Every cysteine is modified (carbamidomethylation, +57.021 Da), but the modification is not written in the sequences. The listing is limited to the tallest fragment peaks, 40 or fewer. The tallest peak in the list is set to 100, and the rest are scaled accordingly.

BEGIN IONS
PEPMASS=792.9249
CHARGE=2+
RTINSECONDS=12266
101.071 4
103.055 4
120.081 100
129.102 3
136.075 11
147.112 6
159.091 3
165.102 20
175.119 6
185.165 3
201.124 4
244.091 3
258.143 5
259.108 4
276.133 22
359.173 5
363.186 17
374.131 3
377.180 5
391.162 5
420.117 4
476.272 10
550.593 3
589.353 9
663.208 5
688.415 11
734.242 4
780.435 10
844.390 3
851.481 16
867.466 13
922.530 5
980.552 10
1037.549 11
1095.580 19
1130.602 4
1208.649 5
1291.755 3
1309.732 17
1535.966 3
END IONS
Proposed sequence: FQTIDLSPFLFTR - 99%
Modifications: none; Calculated mass: 1583.8348 Da; Mass error: +0.3 ppm; Matched intensity: 52%; Backbone bonds with an ion: 7 of 12; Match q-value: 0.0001; Protein: FAD-dependent oxidoreductase domain-containing protein 1 (FOXRED1, Q96CU9); Organism: Homo sapiens; Neutral mass: 1583.835 Da
Annotated peaks: Q immonium (101.071), F immonium (120.081), y1 (175.119), int LS (201.124), b2-NH3 (259.108), b2 (276.133), b3-H2O (359.173), b3 (377.180), y6 (780.435), y7 (867.466), y8 (980.552), y9 (1095.580), y10 (1208.649)

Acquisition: The biological source of the sample is Homo sapiens. Sample conditions: material: tumor tissue; clinical group: papillary craniopharyngioma. Enzyme used for proteolysis: trypsin. Fragmentation by HCD; spectra measured on Q Exactive Plus.